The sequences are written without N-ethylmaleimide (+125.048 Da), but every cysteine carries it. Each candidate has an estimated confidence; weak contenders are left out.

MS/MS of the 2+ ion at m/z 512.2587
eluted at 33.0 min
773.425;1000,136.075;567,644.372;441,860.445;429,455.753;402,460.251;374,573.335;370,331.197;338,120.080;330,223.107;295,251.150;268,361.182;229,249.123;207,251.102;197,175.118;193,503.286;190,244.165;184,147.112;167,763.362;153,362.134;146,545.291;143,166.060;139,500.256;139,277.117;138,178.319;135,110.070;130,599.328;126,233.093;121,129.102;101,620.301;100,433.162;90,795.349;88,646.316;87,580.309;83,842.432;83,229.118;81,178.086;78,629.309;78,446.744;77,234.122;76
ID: YSEALVADR [99%]
Modified residues: none; Explained intensity: 40%; Order not fixed by the main ion series: A7-D8
Fragment annotation: 136.075 immonium Y, 175.118 y1, 223.107 a2, 233.093 b2-H2O, 251.102 b2, 361.182 y3, 362.134 b3-H2O, 460.251 y4, 573.335 y5, 644.372 y6, 842.432 y8-H2O, 860.445 y8

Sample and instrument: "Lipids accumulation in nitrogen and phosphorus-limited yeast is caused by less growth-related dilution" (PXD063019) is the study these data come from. The study's record names Yarrowia lipolytica and Rhodotorula toruloides. Conditions of this sample: strain: IFO0880; material: cells; method: label-free data-dependent acquisition, Orbitrap Fusion Lumos. The digest was prepared with trypsin. How were the ions fragmented? By HCD.